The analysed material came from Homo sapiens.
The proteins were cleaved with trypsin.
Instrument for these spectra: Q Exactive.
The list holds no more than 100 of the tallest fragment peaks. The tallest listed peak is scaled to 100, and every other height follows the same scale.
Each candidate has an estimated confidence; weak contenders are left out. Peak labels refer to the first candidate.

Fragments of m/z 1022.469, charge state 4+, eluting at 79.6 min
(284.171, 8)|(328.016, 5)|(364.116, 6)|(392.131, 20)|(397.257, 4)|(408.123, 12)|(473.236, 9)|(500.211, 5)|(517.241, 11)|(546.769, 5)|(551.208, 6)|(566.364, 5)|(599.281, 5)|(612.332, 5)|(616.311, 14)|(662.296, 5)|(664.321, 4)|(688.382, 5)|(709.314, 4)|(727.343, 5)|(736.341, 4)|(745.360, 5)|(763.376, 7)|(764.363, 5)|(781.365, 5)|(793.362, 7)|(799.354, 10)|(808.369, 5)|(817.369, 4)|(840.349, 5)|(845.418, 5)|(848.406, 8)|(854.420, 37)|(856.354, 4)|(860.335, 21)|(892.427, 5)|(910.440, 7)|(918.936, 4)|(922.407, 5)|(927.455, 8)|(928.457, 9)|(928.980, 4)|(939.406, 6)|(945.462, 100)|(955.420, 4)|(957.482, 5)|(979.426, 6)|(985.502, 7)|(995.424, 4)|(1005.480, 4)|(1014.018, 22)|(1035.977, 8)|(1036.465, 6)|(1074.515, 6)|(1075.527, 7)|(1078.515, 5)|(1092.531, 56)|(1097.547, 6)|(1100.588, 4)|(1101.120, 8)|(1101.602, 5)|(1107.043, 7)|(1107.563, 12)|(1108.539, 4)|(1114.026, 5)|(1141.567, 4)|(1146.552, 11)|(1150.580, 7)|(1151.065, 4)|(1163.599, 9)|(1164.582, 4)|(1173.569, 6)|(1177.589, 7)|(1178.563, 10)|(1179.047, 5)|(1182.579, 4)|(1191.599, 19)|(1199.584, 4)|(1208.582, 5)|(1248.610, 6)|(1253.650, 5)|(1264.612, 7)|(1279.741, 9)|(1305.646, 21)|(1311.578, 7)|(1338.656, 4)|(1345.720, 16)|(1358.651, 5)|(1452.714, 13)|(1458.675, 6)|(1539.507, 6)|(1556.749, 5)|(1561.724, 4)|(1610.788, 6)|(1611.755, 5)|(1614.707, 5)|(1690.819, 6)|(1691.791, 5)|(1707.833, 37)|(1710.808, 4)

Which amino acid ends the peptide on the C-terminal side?
K, lysine.

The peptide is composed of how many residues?
Length: 35 residues.

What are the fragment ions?
ion	m/z
y2 +HK	284.17
y3 +L	397.26
y5 +YQ	688.38
y6 +C[+57.0215]	848.41
y7 +P	945.46
y7^2	473.24
y8 +F	1092.53
y8^2	546.77
y9 +V	1191.60
y10 +N	1305.65
y11 +F	1452.71
y13 +GT	1610.79
y14 +P	1707.83
y14^2	854.42
y15^2 +E	918.94
y17^2 +SM[+15.9949]	1035.98
y19^2 +GV	1114.03
b3 +MME	392.13
b7	840.35
b8 +V	939.41
b11 +EKD	1311.58
y14-NH3	1690.82
y14-H2O^2	845.42
y15-NH3^2	910.44
b14-H2O	1614.71
b16-NH3^2	922.41
SM[+15.9949]E internal	364.12
PGTFN internal	517.24
PGTFNV internal	616.31
PC[+57.0215]YQL internal	662.30
PC[+57.0215]YQLH internal	799.35

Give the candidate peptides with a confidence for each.
MMEMFGLVEKDFSSVEGVSM[+15.9949]EPGTFNVFPC[+57.0215]YQLHK (secure, 99%)